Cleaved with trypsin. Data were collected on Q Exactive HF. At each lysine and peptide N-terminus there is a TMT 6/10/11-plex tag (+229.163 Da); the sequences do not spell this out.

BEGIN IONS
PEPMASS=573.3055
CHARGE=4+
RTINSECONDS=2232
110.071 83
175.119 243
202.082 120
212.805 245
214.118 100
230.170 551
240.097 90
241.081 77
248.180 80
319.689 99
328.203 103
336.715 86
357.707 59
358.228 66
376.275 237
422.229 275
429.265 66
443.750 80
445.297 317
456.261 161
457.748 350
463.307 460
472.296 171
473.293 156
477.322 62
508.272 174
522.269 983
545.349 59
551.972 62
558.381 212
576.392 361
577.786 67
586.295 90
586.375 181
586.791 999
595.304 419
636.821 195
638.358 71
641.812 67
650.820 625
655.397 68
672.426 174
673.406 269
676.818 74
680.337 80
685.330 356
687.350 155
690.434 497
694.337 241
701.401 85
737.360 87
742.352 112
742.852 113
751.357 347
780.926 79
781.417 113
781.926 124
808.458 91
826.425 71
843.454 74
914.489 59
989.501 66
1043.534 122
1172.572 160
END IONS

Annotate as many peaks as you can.
376.275 (y1); 463.307 (y2); 576.392 (y3); 690.434 (y4); 357.707 (b4^2); 843.454 (b5); 422.229 (b5^2); 914.489 (b6); 457.748 (b6^2); 1043.534 (b7); 522.269 (b7^2); 1172.572 (b8); 586.791 (b8^2); 650.820 (b9^2); 694.337 (b10^2); 751.357 (b11^2); 445.297 (y2-H2O); 558.381 (y3-H2O); 672.426 (y4-H2O); 673.406 (y4-NH3); 336.715 (y4-H2O^2); 826.425 (b5-NH3); 577.786 (b8-H2O^2); 641.812 (b9-H2O^2); 685.330 (b10-H2O^2); 742.352 (b11-H2O^2); 202.082 (internal SN); 214.118 (internal NV); 230.170 (intact tag); 742.852 (b11-H2O^2 iso1)

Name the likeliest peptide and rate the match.
RQAEEAEEQSNVNLSK
Assignment confidence: firm, 99%

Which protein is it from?
Myosin-1 (MYH1, Q8MJV0), residues 1883 to 1898; number of other genes with the same peptide: 1.